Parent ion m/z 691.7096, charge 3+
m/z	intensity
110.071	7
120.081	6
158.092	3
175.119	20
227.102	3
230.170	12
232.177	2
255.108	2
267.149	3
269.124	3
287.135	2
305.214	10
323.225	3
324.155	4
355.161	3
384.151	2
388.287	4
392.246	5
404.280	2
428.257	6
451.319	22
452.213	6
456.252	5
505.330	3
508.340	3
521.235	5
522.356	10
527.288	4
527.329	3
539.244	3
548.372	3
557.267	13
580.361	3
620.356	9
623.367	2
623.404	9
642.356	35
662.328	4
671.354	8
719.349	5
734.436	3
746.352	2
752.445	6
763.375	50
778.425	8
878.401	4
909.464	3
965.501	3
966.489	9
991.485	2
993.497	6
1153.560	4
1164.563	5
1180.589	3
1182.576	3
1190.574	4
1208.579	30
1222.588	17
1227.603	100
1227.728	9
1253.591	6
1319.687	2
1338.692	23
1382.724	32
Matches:
* DREVGIPPEQSLETAK(tmtpro) (prob. 90%)
Mods: a TMTpro tag on K16
Formula: C83[13C]7H150N22[15N]2O31
Theoretical neutral mass: 2072.1074 Da
Intensity explained: 24%
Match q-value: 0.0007
Protein: Actin-related protein 3 (Actr3, Q99JY9)
Residues: 210-225
Residues whose order the peaks leave open: D1-G5, I6-E9, Q10-S11
Peak labels:
110.071	7	?
120.081	6	?
158.092	3	?
175.119	20	?
227.102	3	?
230.170	12	?
232.177	2	?
255.108	2	b2-NH3
267.149	3	?
269.124	3	?
287.135	2	?
305.214	10	intact tag
323.225	3	?
324.155	4	int(PPE)
355.161	3	int(PEQ)
384.151	2	b3-NH3
388.287	4	?
392.246	5	?
404.280	2	?
428.257	6	?
451.319	22	y1
452.213	6	int(PPEQ)
456.252	5	?
505.330	3	y2-NH3
508.340	3	?
521.235	5	?
522.356	10	y2
527.288	4	?
527.329	3	?
539.244	3	int(PPEQS)
548.372	3	?
557.267	13	b5
580.361	3	?
620.356	9	?
623.367	2	?
623.404	9	y3
642.356	35	?
662.328	4	?
671.354	8	?
719.349	5	?
734.436	3	y4-H2O
746.352	2	?
752.445	6	y4
763.375	50	?
778.425	8	?
878.401	4	?
909.464	3	?
965.501	3	a9
966.489	9	?
991.485	2	?
993.497	6	b9
1153.560	4	?
1164.563	5	?
1180.589	3	a11
1182.576	3	?
1190.574	4	b11-H2O
1208.579	30	b11
1222.588	17	?
1227.603	100	?
1227.728	9	?
1253.591	6	?
1319.687	2	?
1338.692	23	?
1382.724	32	?

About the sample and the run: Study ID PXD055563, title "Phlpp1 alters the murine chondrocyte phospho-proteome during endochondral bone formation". Origin (species): Mus musculus. Sample details: material: chondrocytes; extract: total protein (unenriched); fraction: 09. Proteolytic enzyme: trypsin. MS instrument: Orbitrap Fusion Lumos.